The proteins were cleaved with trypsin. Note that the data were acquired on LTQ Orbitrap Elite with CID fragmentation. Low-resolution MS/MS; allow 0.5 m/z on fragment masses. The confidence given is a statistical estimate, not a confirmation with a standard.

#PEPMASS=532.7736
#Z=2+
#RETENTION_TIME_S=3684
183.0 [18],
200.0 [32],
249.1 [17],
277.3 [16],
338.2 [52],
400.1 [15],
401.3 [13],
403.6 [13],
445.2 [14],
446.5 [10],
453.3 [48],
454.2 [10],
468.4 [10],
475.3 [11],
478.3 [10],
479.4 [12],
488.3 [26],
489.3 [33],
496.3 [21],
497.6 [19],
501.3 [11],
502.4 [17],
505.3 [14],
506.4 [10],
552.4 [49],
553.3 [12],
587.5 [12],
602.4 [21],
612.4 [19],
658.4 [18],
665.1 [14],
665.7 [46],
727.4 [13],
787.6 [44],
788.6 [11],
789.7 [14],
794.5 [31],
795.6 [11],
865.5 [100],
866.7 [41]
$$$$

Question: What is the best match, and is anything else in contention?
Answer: AQAELVDYR
Estimated confidence: 0.99

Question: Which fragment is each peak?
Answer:
183.0 b2-17
338.2 y2
400.1 b4
453.3 y3
454.2 y3+i
496.3 b5-17
497.6 y8(2+)
552.4 y4
553.3 y4+i
612.4 b6
727.4 b7
794.5 y6
795.6 y6+i
865.5 y7

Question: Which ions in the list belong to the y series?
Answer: y2, y3, y4, y6, y7 and y8.

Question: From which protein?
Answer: Phosphoserine aminotransferase (LOC123098468, A0A3B6JL41, Triticum aestivum), residues 78 to 86 (shared; other genes: 1).

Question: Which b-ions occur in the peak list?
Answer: b4, b6 and b7.